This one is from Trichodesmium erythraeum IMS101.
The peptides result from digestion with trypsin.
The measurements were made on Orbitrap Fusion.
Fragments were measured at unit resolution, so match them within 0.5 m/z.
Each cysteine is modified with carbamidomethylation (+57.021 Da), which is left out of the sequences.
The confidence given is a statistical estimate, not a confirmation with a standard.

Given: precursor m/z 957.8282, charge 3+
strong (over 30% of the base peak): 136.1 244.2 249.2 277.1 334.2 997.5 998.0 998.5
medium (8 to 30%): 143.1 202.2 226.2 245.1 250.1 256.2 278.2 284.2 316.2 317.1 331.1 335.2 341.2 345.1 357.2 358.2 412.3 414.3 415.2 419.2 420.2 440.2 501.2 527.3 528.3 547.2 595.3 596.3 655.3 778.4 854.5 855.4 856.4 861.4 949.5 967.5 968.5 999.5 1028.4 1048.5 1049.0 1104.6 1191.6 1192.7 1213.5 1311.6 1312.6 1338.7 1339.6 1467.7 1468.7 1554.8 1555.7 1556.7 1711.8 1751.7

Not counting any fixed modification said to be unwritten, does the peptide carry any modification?
Negative.

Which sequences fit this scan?
  YLGISNETPWGVSEFSHLAQQLGLPK (firm)

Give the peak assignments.
244.2  y2+
334.2  b3+
249.2  a2+
998.0  y18++
277.1  b2+
136.1  Imm-Y
854.5  y8+
414.3  y4+
419.2  a4+
527.3  y5+
856.4  y16++
226.2  y2-H2O+
967.5  y9+
1104.6  y10+
316.2  b3-H2O+
1468.7  y13+ isotope
1191.6  y11+
1554.8  y14+
1467.7  y13+
1048.5  y19++
1192.7  y11+ isotope
596.3  y11++
949.5  y17++ or y9-H2O+
855.4  y8+ isotope
1338.7  y12+
1213.5  y22++
861.4  b8-NH3+
968.5  y9+ isotope
357.2  y3+
528.3  y5+ isotope
778.4  y14++
655.3  y6+

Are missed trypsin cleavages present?
Missed cleavages: none.

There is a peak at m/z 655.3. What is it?
You are looking at y6+ at m/z 655.3, which corresponds to the last 6 residues (QLGLPK), charge 1+.